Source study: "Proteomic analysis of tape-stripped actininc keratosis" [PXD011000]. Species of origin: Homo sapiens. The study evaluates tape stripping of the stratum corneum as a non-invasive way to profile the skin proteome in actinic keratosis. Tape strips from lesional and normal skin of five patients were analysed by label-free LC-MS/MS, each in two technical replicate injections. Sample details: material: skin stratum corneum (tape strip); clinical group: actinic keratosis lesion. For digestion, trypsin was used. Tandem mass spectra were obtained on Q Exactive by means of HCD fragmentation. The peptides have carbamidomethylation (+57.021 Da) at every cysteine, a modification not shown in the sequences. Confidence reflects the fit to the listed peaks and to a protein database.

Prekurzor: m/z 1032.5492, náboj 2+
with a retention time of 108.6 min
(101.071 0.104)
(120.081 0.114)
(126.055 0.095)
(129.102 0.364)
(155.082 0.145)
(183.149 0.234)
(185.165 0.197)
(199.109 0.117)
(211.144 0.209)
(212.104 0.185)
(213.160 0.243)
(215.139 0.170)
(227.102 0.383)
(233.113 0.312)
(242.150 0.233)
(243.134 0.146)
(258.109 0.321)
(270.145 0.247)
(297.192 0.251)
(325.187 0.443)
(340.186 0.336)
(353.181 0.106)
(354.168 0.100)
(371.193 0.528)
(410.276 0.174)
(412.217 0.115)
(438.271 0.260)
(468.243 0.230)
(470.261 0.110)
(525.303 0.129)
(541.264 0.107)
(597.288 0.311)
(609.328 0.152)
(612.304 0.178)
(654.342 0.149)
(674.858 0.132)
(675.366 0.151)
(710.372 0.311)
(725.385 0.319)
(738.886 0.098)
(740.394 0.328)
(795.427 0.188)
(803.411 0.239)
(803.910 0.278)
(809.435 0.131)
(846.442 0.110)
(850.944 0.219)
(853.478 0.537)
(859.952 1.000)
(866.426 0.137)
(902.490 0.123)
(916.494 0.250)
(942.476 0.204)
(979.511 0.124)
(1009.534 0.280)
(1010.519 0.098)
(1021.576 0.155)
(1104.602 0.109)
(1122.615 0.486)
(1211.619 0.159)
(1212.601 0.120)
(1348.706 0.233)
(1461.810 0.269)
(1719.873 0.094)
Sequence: IPGGLSEAKPATPEIQEIVD (confidence 99%)
Modified residues: none
Molecular formula: C91H150N22O32
Calculated mass: 2063.0787 Da
Error: +2.5 ppm
Intensity explained: 76%
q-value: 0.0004
Protein match: Cystatin-A (CSTA, P01040)
Position in protein: 2-21
Peptide ends: one end was not made by the enzyme
Interpreted peaks: 101.071 immonium Q, 155.082 internal-PG, 183.149 a2, 185.165 internal-IV-CO, 199.109 internal-TP, 211.144 b2, 212.104 internal-PGG, 213.160 internal-IV, 215.139 internal-EI-CO, 227.102 internal-PE, 233.113 y2, 242.150 internal-IQ, 243.134 internal-EI, 258.109 internal-QE, 270.145 internal-PAT, 297.192 a4, 325.187 b4, 340.186 internal-PEI, 353.181 internal-EIQ-H2O, 371.193 internal-EIQ, 410.276 a5, 412.217 internal-PGGLS, 438.271 b5, 468.243 internal-PEIQ, 470.261 internal-QEIV, 525.303 b6, 541.264 internal-PGGLSE, 597.288 internal-PEIQE, 609.328 internal-PATPEI, 654.342 b7, 674.858 b14++, 710.372 internal-PEIQEI, 725.385 b8, 795.427 b16++, 850.944 b17-H2O++, 853.478 b9, 859.952 b17++, 916.494 b18++, 942.476 y8, 1021.576 b11, 1104.602 b12-H2O, 1122.615 b12, 1211.619 y11, 1348.706 b14